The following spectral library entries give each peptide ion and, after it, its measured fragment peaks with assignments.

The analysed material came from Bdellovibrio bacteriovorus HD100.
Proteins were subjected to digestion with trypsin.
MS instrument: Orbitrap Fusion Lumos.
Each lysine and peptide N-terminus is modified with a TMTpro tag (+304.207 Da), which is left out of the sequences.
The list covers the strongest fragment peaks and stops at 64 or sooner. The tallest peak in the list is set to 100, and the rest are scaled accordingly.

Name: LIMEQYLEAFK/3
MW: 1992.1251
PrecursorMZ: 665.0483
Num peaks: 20
136.075 19 imm. Y
142.881 9
226.825 100
369.731 10
390.414 11
418.296 12 b1
451.319 25 y1
477.096 10
494.833 10
494.877 9
531.381 24 b2
598.384 24 y2
662.421 28 b3
669.427 20 y3
791.465 11 b4
798.459 12 y4
801.354 9
919.520 36 b5
1130.059 13
1460.050 9
Conf.: 99%

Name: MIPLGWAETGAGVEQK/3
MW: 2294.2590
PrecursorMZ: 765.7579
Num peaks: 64
110.071 17
159.092 39 imm. W
201.087 5 internal-AE
216.113 5 internal-GW-28
226.816 34
226.832 11
230.170 7
244.108 7 internal-GW
258.108 4 internal-EQ
258.124 4 internal-WA
268.166 5 internal-PLG
287.135 4 internal-TGAG
305.213 13 cleaved tag
323.699 11
341.144 5
374.172 4
380.241 5
386.203 4
388.289 7
408.752 8
427.774 22
436.255 28 b1
451.320 65 y1
456.285 56
478.788 7
487.795 10
498.830 7
501.791 23
512.829 11
537.312 16
549.338 92 b2
555.852 10
562.353 9 y2-17
566.347 13
569.849 37
579.378 32 y2
604.398 21
605.365 19
654.325 4 internal-PLGWAE
671.858 11
690.413 14 y3-18
708.421 57 y3
713.415 14
717.484 43
731.482 6 a4
759.475 39 b4
807.491 9 y4
815.496 4
816.497 100 b5
854.541 7
860.485 11
864.511 36 y5
911.561 4
935.551 8 y6
944.558 10
974.579 12 a6
989.521 4
992.568 14 y7
1002.573 23 b6
1073.609 13 b7
1086.579 27
1093.618 7 y8
1157.613 5
1202.656 7 b8
Conf.: 99%